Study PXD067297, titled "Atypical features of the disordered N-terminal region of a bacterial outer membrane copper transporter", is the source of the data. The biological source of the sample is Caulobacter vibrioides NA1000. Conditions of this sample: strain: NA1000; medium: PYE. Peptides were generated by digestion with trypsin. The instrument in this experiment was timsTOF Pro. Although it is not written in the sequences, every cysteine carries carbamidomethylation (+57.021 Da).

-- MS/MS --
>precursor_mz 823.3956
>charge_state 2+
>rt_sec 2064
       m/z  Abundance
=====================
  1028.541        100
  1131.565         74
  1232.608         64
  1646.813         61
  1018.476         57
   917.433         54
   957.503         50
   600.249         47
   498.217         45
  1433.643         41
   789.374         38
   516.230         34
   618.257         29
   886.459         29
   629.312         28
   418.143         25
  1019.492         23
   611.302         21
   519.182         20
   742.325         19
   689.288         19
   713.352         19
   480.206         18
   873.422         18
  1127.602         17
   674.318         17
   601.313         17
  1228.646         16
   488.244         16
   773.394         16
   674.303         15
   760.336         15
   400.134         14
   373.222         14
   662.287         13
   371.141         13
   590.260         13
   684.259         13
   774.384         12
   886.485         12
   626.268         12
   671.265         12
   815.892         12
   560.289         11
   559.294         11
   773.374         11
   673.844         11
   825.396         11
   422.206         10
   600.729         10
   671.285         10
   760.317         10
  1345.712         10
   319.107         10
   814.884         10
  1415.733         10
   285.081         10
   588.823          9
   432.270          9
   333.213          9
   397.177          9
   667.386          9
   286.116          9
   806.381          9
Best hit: ACGETVAAIVDADPTR (prob. 0.99)
Molecular formula: C67H112N20O26S | Calculated mass: 1644.7777 Da | Precursor error: -0.7 ppm | Backbone bonds with an ion: 10 of 15
Peak labels:
373.222 → y3
400.134 → b4-H2O
418.143 → b4
488.244 → y4
519.182 → b5
559.294 → y5
590.260 → a6
600.249 → b6-H2O
618.257 → b6
671.285 → b7-H2O
674.303 → y6
689.288 → b7
742.325 → b8-H2O
760.336 → b8
773.374 → y7
814.884 → parent-NH3++
873.422 → b9
886.459 → y8
957.503 → y9
1028.541 → y10
1127.602 → y11
1228.646 → y12
Another precursor seems to contribute: EGDITLTGADDIAEAR/2 at m/z 823.90, with b5 516.230, b6 629.312, y7 789.374, y9 917.433, y10 1018.476, y11 1131.565, y12 1232.608